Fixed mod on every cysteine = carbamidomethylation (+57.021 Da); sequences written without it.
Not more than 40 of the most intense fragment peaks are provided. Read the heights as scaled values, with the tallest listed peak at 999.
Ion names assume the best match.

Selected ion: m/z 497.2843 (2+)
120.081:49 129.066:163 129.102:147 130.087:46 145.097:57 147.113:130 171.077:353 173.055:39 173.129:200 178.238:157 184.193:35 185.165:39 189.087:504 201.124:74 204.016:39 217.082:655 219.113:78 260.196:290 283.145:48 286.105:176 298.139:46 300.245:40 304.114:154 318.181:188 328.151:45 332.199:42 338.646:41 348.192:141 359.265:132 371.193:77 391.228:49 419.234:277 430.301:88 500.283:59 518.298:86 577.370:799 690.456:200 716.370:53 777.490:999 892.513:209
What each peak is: 147.11: y1, 260.20: y2, 359.27: y3, 430.30: y4, 577.37: y5, 690.46: y6, 777.49: y7, 892.51: y8, 217.08: b2, 304.11: b3, 129.10: y1-H2O, 130.09: y1-NH3, 286.11: b3-H2O, 189.09: a2, 173.13: SI-CO internal, 201.12: SI internal, 219.11: FA internal, 318.18: FAV internal, 332.20: IFA internal, 348.19: SIF internal, 120.08: Imm-F
Potential peptides:
1. TDSIFAVLK - very high, 99%
Modifications: none; Chemical formula: C46H76N10O14; Calculated monoisotopic mass: 992.5542 Da; Precursor error: -0.2 ppm; Backbone bonds with an ion: 8 of 8; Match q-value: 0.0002; From protein: Uncharacterized protein LOC113496457 (LOC113496457, A0A7E5VT96); Position in protein: 148-156; Neutral mass: 992.554 Da; Order not fixed by the main ion series: none

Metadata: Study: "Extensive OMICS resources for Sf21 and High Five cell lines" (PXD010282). Species in the dataset: Spodoptera frugiperda and Trichoplusia ni. The proteins underwent trypsin digestion. Charge deconvolution was applied to those fragments whose charge was readable.